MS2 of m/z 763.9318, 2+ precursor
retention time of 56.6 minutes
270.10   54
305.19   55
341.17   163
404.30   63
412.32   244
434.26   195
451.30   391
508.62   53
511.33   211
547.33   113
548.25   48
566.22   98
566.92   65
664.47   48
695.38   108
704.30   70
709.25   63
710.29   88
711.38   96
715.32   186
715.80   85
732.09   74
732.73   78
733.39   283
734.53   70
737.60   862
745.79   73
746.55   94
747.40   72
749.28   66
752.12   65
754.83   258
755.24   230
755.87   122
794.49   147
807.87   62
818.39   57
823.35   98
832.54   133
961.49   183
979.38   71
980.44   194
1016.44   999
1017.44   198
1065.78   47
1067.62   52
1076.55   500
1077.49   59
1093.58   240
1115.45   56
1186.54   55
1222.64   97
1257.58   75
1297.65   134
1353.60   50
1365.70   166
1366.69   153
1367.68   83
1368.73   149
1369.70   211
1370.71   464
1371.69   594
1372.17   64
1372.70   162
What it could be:
1. [TMTpro]-ELGEVEDK[TMTpro] | 99%
Calculated monoisotopic mass: 1525.8485 Da; Precursor neutral mass: 1525.849 Da
Fragment annotation: 434.26: b1, 451.30: y1, 547.33: b2, 566.22: y2, 695.38: y3, 715.32: b4-18, 733.39: b4, 734.53: b4 iso1, 754.83: parent-18^2+, 794.49: y4, 832.54: b5, 961.49: b6, 980.44: y6, 1076.55: b7, 1077.49: b7 iso1, 1093.58: y7

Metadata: The sample was obtained from Streptomyces formicae. The sample: material: whole-cell biomass; medium: SFM agar; time: 5 days growth. Digestion of the proteins employed trypsin. The spectra come from Orbitrap Eclipse, and fragmentation was by CID. Fragments were measured at unit resolution, so match them within 0.5 m/z.